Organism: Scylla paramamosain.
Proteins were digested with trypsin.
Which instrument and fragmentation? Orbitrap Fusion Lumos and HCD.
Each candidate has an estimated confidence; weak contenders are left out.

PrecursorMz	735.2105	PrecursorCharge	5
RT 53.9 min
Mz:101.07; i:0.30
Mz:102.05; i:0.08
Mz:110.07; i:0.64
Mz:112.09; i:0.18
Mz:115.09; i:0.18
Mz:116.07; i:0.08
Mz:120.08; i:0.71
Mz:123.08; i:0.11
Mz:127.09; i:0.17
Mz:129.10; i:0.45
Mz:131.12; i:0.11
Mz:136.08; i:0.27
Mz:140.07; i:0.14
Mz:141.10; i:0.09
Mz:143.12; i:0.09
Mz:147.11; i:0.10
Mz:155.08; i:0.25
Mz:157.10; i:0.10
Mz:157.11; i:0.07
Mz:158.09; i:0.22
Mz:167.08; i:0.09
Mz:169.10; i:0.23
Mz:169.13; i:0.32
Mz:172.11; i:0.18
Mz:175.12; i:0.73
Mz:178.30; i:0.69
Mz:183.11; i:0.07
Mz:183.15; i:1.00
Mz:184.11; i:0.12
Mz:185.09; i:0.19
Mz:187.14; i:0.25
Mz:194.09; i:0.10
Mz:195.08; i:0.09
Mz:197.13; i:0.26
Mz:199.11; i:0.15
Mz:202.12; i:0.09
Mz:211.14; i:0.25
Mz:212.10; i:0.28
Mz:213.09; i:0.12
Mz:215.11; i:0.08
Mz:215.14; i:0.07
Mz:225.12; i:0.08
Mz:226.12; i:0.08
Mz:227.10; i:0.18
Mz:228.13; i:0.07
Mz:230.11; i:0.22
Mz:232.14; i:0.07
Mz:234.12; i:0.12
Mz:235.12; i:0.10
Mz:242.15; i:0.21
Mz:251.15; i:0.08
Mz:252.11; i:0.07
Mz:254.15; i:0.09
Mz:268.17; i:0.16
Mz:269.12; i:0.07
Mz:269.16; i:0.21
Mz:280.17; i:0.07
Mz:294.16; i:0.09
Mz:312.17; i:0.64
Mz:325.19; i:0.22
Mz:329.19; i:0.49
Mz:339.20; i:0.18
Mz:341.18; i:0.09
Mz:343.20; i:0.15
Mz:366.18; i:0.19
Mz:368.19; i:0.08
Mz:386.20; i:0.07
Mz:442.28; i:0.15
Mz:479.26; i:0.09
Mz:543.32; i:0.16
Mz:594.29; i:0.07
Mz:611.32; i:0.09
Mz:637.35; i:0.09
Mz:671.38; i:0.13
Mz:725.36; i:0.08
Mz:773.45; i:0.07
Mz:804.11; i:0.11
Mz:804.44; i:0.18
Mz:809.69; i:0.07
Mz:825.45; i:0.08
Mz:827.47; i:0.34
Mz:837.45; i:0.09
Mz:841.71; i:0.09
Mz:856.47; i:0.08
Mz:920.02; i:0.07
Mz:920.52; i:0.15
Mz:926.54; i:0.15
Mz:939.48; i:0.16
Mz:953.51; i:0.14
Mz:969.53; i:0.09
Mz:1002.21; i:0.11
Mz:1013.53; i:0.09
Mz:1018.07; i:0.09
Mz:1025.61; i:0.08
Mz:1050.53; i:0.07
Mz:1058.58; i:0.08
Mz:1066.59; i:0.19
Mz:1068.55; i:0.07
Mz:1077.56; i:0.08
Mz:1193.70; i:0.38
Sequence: VPIQTLPERLDNFPGRGPSFTRPAVVGVQTLPGR, 0.90
Calculated monoisotopic mass: 3671.0060 Da; Mass error: +2.8 ppm; Cleavages seen: 13 of 33; Observed mass: 3671.016 Da; Stretches of unproven order: V1-P2, I3-D11, N12-R16, G17-R22, P23-A24, G27-V28
Peak identities: 101.07 is Imm-Q, 102.05 is Imm-E, 112.09 is Imm-R-17, 120.08 is Imm-F, 157.11 is y1-18, 158.09 is y1-17, 169.13 is a2, 175.12 is y1, 197.13 is b2, 215.11 is y2-17, 232.14 is y2, 268.17 is internal PAV, 312.17 is y3-17, 325.19 is internal IQT-18, 329.19 is y3, 339.20 is internal PIQ, 343.20 is internal IQT, 386.20 is internal GVQT, 442.28 is y4, 543.32 is y5, 611.32 is internal PERLD, 671.38 is y6, 725.36 is internal PERLDN, 804.11 is y23(3+), 804.44 is y23(3+) 13C, 827.47 is y8, 920.02 is y18(2+), 920.52 is y18(2+) 13C, 926.54 is y9, 1018.07 is y20-17(2+), 1025.61 is y10, 1066.59 is y21-17(2+), 1193.70 is y12